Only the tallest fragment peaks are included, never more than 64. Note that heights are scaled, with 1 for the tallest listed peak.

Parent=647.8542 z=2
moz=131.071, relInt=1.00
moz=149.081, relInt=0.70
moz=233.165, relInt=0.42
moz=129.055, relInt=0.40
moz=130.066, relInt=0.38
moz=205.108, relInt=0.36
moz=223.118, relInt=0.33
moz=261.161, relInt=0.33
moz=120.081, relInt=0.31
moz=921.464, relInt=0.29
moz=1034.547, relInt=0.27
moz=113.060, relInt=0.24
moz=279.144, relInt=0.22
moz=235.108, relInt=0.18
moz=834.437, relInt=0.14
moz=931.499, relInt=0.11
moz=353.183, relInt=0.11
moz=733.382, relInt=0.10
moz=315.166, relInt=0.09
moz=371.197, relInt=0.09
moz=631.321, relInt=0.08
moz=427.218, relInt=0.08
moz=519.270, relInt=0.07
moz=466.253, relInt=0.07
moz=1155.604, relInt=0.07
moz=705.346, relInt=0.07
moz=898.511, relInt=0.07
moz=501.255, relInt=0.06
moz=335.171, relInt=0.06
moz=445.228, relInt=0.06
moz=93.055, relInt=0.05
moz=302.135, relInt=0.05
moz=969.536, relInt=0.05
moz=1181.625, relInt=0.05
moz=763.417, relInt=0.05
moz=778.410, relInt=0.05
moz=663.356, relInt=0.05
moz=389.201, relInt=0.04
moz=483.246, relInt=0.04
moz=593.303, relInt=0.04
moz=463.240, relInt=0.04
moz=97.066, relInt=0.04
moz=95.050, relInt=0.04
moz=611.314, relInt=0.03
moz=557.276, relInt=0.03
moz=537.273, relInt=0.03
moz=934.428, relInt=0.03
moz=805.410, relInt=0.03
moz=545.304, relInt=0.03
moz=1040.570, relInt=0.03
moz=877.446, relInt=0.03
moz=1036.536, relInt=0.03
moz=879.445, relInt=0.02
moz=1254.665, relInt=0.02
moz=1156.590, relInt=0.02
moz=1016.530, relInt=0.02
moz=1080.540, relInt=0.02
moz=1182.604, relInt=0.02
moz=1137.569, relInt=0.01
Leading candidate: IFLSTSTELQR
Match confidence: high
Close rivals: none
Modifications: none; Molecular formula: C57H95N15O19; Calculated monoisotopic mass: 1293.6929 Da; Matched intensity: 27%; Bond coverage: 7 of 10; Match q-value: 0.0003; Protein match: Nucleolar GTP-binding protein 1 (PF3D7_0612900, C6KSX2); Residues: 629-639; Species: Plasmodium falciparum; Residues whose order the peaks leave open: S6-T7, L9-R11
Peaks accounted for: a2 = 233.165; b2 = 261.161; immonium F = 120.081; y8 = 921.464; y9 = 1034.547; y7 = 834.437; y6 = 733.382; y5-NH3^2 = 315.166; y10 = 1181.625; LSTS internal = 389.201; y4 = 545.304; b8 = 879.445; y9-H2O = 1016.530

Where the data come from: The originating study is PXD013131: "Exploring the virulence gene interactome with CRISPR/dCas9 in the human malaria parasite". The biological source of the sample is Plasmodium falciparum 3D7. Experimental condition: strain: 3D7. The digestion used trypsin. Data were collected with HCD fragmentation on Q Exactive HF-X.